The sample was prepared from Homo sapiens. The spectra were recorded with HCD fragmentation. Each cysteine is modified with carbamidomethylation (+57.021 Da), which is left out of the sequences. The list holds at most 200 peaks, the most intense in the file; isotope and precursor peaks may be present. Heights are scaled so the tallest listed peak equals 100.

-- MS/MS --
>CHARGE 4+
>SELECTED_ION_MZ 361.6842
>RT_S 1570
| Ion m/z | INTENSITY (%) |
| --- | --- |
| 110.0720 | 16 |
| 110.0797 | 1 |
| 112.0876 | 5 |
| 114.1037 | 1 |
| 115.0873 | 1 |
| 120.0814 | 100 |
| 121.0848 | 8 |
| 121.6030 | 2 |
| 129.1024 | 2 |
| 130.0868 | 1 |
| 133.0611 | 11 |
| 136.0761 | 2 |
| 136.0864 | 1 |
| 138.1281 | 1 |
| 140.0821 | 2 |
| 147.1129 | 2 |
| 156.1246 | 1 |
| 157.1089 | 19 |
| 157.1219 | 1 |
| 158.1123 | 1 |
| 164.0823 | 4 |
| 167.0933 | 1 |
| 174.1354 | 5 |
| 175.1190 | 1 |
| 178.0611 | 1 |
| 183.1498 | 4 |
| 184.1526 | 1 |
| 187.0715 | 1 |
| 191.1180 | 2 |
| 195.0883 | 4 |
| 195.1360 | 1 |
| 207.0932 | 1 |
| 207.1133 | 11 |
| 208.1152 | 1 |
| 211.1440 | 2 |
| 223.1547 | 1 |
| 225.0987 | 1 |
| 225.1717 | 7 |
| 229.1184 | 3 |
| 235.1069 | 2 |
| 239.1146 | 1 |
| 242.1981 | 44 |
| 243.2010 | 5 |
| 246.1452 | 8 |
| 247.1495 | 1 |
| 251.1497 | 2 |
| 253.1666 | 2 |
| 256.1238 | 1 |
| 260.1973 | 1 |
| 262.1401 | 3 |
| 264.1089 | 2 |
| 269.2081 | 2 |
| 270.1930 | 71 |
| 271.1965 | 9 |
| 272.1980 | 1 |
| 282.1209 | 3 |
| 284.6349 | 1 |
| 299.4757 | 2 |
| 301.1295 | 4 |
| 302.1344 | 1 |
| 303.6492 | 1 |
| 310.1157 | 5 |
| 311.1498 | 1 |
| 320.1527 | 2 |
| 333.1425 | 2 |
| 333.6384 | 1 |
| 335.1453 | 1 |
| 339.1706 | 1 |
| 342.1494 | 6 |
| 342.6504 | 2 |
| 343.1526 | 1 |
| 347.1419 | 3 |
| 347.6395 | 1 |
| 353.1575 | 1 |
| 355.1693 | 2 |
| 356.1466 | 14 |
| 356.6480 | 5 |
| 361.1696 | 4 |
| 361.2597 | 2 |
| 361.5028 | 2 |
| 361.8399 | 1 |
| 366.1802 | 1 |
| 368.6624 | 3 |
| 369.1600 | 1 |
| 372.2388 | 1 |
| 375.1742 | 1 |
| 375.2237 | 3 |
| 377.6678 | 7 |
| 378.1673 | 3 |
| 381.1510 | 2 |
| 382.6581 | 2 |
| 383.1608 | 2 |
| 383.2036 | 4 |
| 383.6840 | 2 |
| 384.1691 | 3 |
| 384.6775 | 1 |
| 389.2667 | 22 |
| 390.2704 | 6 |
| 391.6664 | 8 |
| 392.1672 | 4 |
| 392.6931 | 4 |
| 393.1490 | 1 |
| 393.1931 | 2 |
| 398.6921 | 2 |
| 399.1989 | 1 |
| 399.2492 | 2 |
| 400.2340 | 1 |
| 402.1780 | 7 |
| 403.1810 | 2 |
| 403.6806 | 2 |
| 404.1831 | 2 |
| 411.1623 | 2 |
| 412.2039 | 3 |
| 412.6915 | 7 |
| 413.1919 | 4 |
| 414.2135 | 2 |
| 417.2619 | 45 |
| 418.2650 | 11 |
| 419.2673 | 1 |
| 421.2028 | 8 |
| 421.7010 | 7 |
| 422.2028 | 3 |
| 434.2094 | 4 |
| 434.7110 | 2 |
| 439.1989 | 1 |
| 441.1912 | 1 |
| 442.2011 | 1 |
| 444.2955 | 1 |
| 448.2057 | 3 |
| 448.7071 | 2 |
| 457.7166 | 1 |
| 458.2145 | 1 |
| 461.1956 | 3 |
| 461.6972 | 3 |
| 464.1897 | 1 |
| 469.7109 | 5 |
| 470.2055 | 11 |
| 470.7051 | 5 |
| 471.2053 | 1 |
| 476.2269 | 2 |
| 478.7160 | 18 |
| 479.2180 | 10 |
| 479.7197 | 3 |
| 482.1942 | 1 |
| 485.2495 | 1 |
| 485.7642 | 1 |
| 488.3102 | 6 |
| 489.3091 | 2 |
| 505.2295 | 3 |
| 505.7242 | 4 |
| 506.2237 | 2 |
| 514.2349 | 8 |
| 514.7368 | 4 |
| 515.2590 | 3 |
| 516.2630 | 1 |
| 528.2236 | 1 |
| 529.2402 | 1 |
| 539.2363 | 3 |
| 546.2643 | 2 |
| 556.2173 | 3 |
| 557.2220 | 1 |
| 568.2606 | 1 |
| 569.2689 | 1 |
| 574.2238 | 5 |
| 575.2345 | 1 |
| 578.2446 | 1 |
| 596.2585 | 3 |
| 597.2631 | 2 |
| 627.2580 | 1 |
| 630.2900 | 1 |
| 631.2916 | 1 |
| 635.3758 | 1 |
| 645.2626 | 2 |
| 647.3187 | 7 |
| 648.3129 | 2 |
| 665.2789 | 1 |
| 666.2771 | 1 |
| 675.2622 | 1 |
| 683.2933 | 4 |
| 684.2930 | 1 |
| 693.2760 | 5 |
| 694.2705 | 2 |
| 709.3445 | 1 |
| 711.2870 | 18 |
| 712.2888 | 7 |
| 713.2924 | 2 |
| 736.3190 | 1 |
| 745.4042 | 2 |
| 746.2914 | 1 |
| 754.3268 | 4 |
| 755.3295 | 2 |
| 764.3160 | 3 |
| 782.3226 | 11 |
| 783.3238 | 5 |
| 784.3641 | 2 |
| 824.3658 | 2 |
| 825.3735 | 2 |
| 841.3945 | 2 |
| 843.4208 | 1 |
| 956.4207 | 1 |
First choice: RIFAN[+0.9840]GHTYHIN
Match confidence: high
Modified residues: deamidation on N5 | Monoisotopic mass: 1442.7055 Da | Mass error: +1.5 ppm | Matched intensity: 64% | Cleavages seen: 10 of 11 | Organism: Homo sapiens
Assignments:
- 110.07: H immonium
- 112.09: R-NH3 immonium
- 120.08: F immonium
- 121.08: F immonium iso1
- 133.06: y1
- 136.08: Y immonium
- 167.09: int. GH-CO
- 187.07: int. AN[+0.9840]
- 195.09: int. GH
- 223.15: int. HI-CO
- 229.12: y2-NH3
- 239.11: int. HT
- 242.20: a2
- 243.20: a2 iso1
- 246.15: y2
- 247.15: y2 iso1
- 251.15: int. HI
- 253.17: b2-NH3
- 270.19: b2
- 271.20: b2 iso1
- 272.20: b2 iso2
- 301.13: int. YH
- 302.13: int. YH iso1
- 310.12: int. N[+0.9840]GH
- 366.18: y3-NH3
- 381.15: int. AN[+0.9840]GH
- 383.20: y3
- 383.68: y6-H2O++
- 384.17: int. HTY-H2O
- 389.27: a3
- 390.27: a3 iso1
- 392.69: y6++
- 393.19: y6++ iso1
- 399.25: b3-H2O
- 400.23: b3-NH3
- 402.18: int. HTY
- 403.18: int. HTY iso1
- 411.16: int. N[+0.9840]GHT
- 412.69: y7-NH3++
- 413.19: y7-NH3++ iso1
- 414.21: int. YHI
- 417.26: b3
- 418.27: b3 iso1
- 419.27: b3 iso2
- 421.20: y7++
- 421.70: y7++ iso1
- 422.20: y7++ iso2
- 469.71: y8-H2O++
- 470.21: y8-NH3++
- 470.71: y8-NH3++ iso1
- 471.21: y8-NH3++ iso2
- 478.72: y8++
- 479.22: y8++ iso1
- 479.72: y8++ iso2
- 505.23: y9-H2O++
- 505.72: y9-NH3++
- 506.22: y9-NH3++ iso1
- 514.23: y9++
- 514.74: y9++ iso1
- 515.26: int. TYHI
- 516.26: int. TYHI iso1
- 529.24: y4-NH3
- 539.24: int. HTYH
- 546.26: y4
- 630.29: y5-NH3
- 631.29: y5-NH3 iso1
- 647.32: y5
- 824.37: y7-NH3
- 825.37: y7-NH3 iso1
- 841.39: y7
- 956.42: y8